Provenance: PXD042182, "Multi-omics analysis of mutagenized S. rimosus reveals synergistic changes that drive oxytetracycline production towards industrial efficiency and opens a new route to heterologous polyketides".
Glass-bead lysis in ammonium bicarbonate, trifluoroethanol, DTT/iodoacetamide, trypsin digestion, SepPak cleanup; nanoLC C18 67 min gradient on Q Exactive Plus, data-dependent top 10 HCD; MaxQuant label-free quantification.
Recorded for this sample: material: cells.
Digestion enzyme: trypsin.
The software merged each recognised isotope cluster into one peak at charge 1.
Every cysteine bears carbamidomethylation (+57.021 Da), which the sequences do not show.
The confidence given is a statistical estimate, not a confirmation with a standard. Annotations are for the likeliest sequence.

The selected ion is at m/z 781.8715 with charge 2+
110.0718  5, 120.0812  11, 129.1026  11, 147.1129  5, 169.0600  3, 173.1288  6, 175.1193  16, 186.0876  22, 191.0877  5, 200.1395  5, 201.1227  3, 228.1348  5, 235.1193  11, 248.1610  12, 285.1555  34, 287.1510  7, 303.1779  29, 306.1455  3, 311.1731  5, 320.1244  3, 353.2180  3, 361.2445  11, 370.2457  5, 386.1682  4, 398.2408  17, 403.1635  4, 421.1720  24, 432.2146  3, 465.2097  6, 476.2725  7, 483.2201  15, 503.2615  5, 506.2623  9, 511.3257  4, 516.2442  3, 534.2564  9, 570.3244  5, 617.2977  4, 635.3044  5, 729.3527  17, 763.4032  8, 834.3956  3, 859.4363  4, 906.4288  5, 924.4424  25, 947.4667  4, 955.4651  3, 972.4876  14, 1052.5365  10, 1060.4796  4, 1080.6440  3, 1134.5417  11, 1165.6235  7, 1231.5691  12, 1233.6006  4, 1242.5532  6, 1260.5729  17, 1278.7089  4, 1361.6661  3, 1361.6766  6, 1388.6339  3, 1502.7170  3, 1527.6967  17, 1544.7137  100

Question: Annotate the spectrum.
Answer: y(1) = 175.1193 | y(2) = 303.1779 | y(3) = 432.2146 | y(4) = 503.2615 | y(6) = 729.3527 | y(8) = 972.4876 | b(6) = 834.3956 | b(8) = 1060.4796 | b(10) = 1260.5729 | b(11) = 1388.6339 | y(8)-NH3 = 955.4651 | y(10)-NH3 = 1231.5691 | b(10)-H2O = 1242.5532 | a(2) = 287.1510 | imm. F = 120.0812

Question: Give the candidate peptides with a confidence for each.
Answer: QWFESRPEAEQR
Assignment confidence: confident, 99%
Competing matches: n/a

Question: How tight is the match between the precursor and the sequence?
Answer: Calc. m/z 781.8710, error +0.7 ppm.